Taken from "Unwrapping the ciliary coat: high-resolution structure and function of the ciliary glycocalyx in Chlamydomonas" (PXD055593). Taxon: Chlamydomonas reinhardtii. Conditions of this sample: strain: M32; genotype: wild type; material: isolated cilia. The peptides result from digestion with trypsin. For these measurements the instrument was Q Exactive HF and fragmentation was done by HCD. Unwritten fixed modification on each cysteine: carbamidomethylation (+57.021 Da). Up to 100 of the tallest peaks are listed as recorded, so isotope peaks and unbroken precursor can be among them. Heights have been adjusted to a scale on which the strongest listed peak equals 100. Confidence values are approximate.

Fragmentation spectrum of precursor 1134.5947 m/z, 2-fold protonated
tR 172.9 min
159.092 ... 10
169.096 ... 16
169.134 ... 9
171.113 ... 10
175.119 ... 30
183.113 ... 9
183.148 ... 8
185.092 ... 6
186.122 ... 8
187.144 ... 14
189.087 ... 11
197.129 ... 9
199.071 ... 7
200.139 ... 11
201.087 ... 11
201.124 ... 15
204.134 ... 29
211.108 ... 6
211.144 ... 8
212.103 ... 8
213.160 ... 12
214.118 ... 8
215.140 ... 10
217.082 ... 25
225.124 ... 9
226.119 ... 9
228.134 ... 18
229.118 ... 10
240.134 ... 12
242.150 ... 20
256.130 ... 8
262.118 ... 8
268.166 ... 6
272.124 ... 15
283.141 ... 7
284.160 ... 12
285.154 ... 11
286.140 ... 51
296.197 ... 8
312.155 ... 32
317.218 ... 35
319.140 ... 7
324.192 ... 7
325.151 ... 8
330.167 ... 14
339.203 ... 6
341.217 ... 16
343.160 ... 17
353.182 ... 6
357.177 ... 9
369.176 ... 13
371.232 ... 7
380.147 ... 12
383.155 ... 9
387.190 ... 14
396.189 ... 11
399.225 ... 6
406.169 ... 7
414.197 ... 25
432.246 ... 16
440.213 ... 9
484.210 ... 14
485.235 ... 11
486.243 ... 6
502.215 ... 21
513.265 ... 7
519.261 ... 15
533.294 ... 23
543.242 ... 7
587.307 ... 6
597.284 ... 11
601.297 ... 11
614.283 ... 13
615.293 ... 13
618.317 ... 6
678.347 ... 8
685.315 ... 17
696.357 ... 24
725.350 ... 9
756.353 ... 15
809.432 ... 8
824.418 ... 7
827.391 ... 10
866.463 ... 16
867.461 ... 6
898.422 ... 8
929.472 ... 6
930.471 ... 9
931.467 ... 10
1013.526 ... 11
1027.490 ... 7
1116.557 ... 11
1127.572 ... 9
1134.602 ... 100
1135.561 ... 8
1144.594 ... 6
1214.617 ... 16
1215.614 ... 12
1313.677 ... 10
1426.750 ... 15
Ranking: {"DTIGDLQVLVSNFGLYTDLGK": "very high, 99%"}
Modifications: none; Chemical formula: C102H162N24O34; Monoisotopic mass: 2267.1685 Da; Matched intensity: 43%; Backbone bonds with an ion: 16 of 20; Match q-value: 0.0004; Species: Chlamydomonas reinhardtii; Measured neutral mass: 2267.175 Da
Peak identities: 186.122 is y2-H2O, 189.087 is a2, 199.071 is b2-H2O, 204.134 is y2, 217.082 is b2, 286.140 is internal-IGD, 312.155 is b3-H2O, 317.218 is y3, 319.140 is internal-NFG, 330.167 is b3, 341.217 is internal-LQV, 357.177 is internal-DLQ, 369.176 is b4-H2O, 380.147 is internal-YTD, 387.190 is b4, 399.225 is internal-IGDL, 406.169 is internal-SNFG, 414.197 is internal-GDLQ, 432.246 is y4, 484.210 is b5-H2O, 502.215 is b5, 533.294 is y5, 597.284 is b6-H2O, 678.347 is y6-H2O, 696.357 is y6, 725.350 is b7-H2O, 809.432 is y7, 824.418 is b8-H2O, 866.463 is y8, 867.461 is y8 iso1, 1013.526 is y9, 1127.572 is y10, 1214.617 is y11, 1215.614 is y11 iso1, 1313.677 is y12, 1426.750 is y13